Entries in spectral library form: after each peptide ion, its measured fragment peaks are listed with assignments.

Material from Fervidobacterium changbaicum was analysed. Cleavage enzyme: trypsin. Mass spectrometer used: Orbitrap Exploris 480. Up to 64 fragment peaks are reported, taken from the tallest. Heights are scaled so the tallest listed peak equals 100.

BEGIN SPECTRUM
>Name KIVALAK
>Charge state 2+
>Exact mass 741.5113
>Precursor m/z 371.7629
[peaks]
129.102,100 y1-H2O
285.009,83
129.054,80
355.069,62
501.339,36 y5
147.113,29 y1
614.421,26 y6
218.149,23 y2
147.065,23
197.164,22
130.086,21 y1-NH3
284.197,21 IVA internal
136.075,19
363.249,17 parent-NH3++
226.537,15
402.271,13 y4
226.568,12
331.233,12 y3
120.081,11
175.119,9
355.235,8 VALA internal
267.000,8
299.062,7
225.159,6 b2-NH3
171.112,6
213.159,6
395.265,6 b4-NH3
268.979,6
214.191,5 a2
185.164,5
200.139,5 y2-H2O
525.376,4 b5
185.128,4
480.209,4
143.118,4
579.277,4
235.144,4
244.165,4
155.118,4
355.013,4
397.281,4 IVAL internal
242.185,4 b2
157.134,3
530.259,3
256.166,3 ALA internal
324.227,3 b3-NH3
230.149,3
167.056,3
294.149,3
416.210,3
197.128,3
201.123,2 y2-NH3
339.035,2
341.257,2 b3
226.155,2
156.078,2
229.591,2
468.317,2
224.176,2 b2-H2O
173.129,2
183.148,2
239.175,2
165.103,2
624.405,2
END SPECTRUM
Posterior probability: 0.99